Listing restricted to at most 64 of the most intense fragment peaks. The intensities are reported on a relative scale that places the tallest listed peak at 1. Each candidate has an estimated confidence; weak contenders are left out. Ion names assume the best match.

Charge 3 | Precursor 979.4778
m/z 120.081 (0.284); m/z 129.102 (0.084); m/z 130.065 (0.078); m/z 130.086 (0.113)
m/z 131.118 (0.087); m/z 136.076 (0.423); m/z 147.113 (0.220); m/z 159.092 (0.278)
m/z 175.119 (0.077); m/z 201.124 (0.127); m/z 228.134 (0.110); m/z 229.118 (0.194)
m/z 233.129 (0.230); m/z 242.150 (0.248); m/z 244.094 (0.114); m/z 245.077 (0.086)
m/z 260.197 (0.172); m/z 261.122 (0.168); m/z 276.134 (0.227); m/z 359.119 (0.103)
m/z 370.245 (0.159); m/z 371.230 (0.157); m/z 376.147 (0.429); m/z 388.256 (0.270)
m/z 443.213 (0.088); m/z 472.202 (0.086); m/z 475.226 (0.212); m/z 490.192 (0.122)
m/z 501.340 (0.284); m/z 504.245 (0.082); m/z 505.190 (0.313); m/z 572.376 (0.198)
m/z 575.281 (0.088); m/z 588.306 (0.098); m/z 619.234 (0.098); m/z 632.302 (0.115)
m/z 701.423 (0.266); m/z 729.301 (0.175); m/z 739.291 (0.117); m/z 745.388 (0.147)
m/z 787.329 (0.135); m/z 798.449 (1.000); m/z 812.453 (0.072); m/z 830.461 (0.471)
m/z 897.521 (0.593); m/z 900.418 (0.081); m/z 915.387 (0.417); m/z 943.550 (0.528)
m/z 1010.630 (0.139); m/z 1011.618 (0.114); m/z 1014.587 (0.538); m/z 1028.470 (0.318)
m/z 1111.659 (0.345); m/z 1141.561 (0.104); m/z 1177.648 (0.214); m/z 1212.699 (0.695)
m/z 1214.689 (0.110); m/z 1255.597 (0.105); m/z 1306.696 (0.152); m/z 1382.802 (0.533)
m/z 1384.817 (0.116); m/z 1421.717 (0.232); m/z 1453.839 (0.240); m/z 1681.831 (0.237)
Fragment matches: y1-H2O 129.102 | y1-NH3 130.086 | imm(Y) 136.076 | y1 147.113 | imm(W) 159.092 | int. IN 228.134 | int. PY-CO 233.129 | b2 242.150 | int. QD 244.094 | int. DE 245.077 | y2 260.197 | int. PY 261.122 | int. QDD 359.119 | y3-H2O 370.245 | y3-NH3 371.230 | y3 388.256 | int. AIEE 443.213 | b4 472.202 | int. NPYD 490.192 | y4 501.340 | int. PYDE 505.190 | y5 572.376 | y6 701.423 | b7 729.301 | int. PYDEYA 739.291 | y7-H2O 812.453 | y7 830.461 | b8 915.387 | y8 943.550 | y9 1014.587 | b9 1028.470 | b10 1141.561 | y10 1177.648 | b11 1255.597 | y11 1306.696 | y12 1421.717 | y14 1681.831
Leading candidate: IQDDGAEWIINPYDEYAIEEAIQLK
ID confidence: 0.99
Mods: none
Precursor mass error: -0.4 ppm
Explained intensity: 55%
Cleavages seen: 19 of 24

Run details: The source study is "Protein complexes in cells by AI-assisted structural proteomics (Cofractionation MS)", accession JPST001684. Sample from Bacillus subtilis subsp. subtilis str. 168. Recorded for this sample: strain: 168. Proteolytic enzyme: trypsin. MS instrument: Q Exactive.